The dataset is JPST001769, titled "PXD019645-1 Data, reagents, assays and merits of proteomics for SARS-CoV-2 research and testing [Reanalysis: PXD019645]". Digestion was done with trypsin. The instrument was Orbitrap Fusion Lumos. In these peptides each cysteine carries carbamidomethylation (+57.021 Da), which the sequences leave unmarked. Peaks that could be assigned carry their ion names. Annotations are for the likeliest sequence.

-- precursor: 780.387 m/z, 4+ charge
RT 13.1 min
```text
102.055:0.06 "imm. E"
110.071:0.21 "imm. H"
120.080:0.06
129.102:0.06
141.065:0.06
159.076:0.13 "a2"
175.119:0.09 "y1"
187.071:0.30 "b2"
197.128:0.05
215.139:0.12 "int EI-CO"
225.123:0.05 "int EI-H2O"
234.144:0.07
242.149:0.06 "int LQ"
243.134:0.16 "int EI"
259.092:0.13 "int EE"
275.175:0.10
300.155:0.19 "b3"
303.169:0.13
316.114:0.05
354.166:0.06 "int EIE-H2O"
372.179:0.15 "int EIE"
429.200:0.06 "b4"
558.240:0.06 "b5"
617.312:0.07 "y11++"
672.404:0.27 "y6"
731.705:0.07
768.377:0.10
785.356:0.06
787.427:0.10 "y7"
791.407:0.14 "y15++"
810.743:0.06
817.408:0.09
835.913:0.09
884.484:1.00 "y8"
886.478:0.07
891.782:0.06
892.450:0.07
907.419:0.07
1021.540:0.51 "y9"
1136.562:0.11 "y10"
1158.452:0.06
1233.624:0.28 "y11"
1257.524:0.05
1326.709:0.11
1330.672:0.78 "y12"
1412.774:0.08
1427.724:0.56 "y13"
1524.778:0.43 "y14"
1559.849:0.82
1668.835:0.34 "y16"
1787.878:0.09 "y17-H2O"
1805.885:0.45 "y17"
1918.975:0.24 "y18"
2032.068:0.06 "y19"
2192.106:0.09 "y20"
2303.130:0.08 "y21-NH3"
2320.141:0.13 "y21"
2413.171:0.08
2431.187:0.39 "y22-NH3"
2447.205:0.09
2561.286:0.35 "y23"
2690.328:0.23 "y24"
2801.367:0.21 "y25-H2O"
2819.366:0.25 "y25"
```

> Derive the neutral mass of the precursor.
3117.519 Da [(m/z − 1.00728) × 4].

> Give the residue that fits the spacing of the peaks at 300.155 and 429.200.
Peak-to-peak difference 129.045; matches glutamate (E), residue mass 129.043.

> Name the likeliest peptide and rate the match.
GEIEELQQCLLHSGPPPPDHPDAAEILR (secure, 99%)

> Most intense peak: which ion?
The peak at m/z 884.484 comes from y8, that is, the last 8 residues (PDAAEILR), charge 1+.

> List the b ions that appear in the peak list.
b2, b3, b4 and b5.

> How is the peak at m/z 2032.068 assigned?
The identity of the m/z 2032.068 peak is y19: the last 19 residues (LLHSGPPPPDHPDAAEILR), charge 1+.